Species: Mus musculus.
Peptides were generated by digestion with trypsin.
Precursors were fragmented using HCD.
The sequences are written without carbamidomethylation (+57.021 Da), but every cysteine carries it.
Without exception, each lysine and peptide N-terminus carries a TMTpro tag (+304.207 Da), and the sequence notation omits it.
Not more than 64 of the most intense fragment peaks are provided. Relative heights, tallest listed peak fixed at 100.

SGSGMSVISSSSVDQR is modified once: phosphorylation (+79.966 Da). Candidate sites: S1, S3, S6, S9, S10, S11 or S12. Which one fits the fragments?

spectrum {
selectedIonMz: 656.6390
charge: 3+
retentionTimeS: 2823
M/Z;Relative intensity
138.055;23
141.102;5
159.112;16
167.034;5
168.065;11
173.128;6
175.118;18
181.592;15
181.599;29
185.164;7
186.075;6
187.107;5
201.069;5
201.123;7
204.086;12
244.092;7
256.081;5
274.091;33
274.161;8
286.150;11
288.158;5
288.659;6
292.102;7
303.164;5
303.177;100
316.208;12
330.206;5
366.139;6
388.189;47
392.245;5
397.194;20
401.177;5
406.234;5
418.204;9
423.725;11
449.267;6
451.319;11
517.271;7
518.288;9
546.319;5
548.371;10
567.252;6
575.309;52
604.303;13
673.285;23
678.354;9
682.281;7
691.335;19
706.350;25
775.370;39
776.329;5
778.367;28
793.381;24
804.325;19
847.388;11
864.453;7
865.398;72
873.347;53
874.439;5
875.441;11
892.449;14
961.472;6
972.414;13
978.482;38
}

S3 accounts for b1 at 392.245 and b2 at 449.267, which S1 cannot do. The site that agrees with b4 at 673.285 and b5 at 804.325 is S3 and not S6. Ion evidence (b4 at 673.285, y8 at 865.398 and y9 at 978.482) fits S3, not S9. It is on S3, making the peptide SGS(+79.97)GMSVISSSSVDQR.

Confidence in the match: secure, 99%
Ion assignments: 159.11 is internal SV-28, 173.13 is internal IS-28, 175.12 is y1, 187.11 is internal SV, 201.12 is internal IS, 244.09 is internal DQ, 286.15 is y2-17, 303.18 is y2, 392.25 is b1, 401.18 is y3-17, 418.20 is y3, 449.27 is b2, 517.27 is y4, 518.29 is b3-98, 575.31 is b4-98, 604.30 is y5, 673.29 is b4, 691.34 is y6, 706.35 is b5-98, 776.33 is a5, 778.37 is y7, 793.38 is b6-98, 804.33 is b5, 847.39 is y8-18, 865.40 is y8, 873.35 is b6-18, 892.45 is b7-98, 972.41 is b7-18, 978.48 is y9